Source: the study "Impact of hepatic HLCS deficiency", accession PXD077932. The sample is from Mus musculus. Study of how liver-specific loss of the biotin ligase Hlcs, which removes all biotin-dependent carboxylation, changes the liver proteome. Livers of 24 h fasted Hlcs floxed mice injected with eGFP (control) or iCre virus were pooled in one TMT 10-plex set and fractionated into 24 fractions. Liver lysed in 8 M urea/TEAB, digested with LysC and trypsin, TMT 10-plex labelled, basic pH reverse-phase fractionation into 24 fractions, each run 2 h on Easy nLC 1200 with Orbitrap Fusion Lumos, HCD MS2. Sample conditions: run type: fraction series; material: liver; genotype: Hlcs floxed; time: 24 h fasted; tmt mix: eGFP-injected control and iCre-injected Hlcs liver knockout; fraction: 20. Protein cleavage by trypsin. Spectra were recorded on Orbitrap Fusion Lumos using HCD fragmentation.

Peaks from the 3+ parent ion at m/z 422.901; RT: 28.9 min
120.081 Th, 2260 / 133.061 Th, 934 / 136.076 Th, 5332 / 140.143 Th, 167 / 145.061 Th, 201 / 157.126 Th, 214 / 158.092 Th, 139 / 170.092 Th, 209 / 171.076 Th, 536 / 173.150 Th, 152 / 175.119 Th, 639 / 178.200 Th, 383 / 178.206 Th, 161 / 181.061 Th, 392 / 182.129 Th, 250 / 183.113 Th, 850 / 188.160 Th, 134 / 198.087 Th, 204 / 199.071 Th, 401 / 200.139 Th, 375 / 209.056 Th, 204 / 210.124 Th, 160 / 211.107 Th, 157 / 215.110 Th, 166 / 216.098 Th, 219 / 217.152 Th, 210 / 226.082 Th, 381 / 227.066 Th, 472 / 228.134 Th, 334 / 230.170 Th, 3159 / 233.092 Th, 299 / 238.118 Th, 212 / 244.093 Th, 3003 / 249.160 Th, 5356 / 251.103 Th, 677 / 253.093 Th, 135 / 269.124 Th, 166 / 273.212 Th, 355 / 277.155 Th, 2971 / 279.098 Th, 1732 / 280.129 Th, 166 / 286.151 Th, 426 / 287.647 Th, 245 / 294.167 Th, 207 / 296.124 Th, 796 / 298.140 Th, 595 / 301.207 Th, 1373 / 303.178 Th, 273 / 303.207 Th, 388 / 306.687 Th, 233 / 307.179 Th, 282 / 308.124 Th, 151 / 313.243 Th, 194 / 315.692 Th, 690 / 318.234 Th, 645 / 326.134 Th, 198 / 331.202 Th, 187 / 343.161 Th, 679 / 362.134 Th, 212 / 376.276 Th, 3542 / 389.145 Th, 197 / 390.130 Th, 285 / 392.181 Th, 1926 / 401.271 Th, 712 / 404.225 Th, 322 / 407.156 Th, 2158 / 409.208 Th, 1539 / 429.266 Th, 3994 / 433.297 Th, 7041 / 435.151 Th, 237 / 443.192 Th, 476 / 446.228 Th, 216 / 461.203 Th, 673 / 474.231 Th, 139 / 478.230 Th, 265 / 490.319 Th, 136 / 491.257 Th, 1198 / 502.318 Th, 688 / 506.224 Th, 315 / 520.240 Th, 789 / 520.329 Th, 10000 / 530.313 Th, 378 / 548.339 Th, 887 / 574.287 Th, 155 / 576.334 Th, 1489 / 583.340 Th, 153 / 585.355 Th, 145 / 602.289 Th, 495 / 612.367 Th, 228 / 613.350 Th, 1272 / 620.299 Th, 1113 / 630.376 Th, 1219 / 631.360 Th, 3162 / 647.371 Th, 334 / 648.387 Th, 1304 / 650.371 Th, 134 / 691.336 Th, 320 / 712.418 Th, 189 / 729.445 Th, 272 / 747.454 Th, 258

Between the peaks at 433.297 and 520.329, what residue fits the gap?
The separation is 87.032, consistent with serine (S) at residue mass 87.032.

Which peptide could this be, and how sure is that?
IYDQVQSGK[TMT6plex] 0.99

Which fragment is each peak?
136.076 [Y immonium], 145.061 [internal SG], 198.087 [internal QS-H2O], 200.139 [internal QV-CO], 216.098 [internal QS], 217.152 [y2^2+], 228.134 [internal QV], 230.170 [cleaved tag], 244.093 [internal DQ], 249.160 [a2], 251.103 [internal YD-CO], 277.155 [b2], 279.098 [internal YD], 315.692 [y4-H2O^2+], 343.161 [internal DQV], 376.276 [y1], 392.181 [b3], 407.156 [internal YDQ], 433.297 [y2], 502.318 [y3-H2O], 506.224 [internal YDQV], 520.240 [b4], 520.329 [y3], 630.376 [y4-H2O], 631.360 [y4-NH3], 648.387 [y4], 729.445 [y5-H2O], 747.454 [y5]

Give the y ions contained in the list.
y1, y2, y3, y4 and y5.

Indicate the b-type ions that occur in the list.
b2, b3 and b4.

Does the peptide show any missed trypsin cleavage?
The peptide contains none.

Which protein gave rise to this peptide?
Peroxisomal acyl-coenzyme A oxidase 1 (Acox1, Q9R0H0), residues 438 to 446 (not unique: other genes encoding it, 2).